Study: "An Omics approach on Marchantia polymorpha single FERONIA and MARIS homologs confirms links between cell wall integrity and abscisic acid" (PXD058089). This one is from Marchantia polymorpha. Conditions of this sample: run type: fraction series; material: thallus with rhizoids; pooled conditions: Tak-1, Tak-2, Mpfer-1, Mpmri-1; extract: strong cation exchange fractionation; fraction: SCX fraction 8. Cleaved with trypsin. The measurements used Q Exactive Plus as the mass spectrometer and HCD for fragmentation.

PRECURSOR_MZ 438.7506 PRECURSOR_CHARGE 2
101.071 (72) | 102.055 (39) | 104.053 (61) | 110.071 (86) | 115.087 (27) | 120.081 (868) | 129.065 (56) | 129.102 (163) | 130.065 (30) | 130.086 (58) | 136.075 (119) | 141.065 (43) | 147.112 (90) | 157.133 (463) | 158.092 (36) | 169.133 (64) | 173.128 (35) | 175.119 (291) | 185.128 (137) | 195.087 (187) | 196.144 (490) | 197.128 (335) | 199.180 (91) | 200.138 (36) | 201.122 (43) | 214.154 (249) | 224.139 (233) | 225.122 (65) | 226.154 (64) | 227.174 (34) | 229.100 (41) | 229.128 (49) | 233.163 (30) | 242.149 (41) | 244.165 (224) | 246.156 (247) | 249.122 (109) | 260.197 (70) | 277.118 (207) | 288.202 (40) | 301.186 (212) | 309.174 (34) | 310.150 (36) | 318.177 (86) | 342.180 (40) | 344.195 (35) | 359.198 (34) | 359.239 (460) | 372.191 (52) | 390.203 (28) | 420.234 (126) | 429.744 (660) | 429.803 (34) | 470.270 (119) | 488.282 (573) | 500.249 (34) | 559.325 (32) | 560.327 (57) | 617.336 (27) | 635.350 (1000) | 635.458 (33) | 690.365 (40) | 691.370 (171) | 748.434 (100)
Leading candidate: QLFELAR
Confidence in the match: 0.99
PTMs: none | Formula: C40H65N11O11 | Mass error: +0.2 ppm | Share of listed intensity explained: 65% | Backbone bonds with an ion: 6 of 6 | Measured neutral mass: 875.487 Da
Interpreted peaks:
635.35 y5+
120.08 immonium F
429.74 parent-H2O++
488.28 y4+
157.13 int. LA-CO
359.24 y3+
175.12 y1+
214.15 a2+
246.16 y2+
224.14 b2-H2O+
277.12 int. FE
185.13 int. LA
470.27 y4-H2O+
249.12 int. FE-CO
748.43 y6+
318.18 y5++
101.07 a1+
225.12 b2-NH3+
372.19 b3-NH3+
229.13 y2-NH3+
242.15 b2+
102.06 immonium E
158.09 y1-NH3+
500.25 b4-H2O+
309.17 y5-H2O++
390.20 int. LFE
617.34 y5-H2O+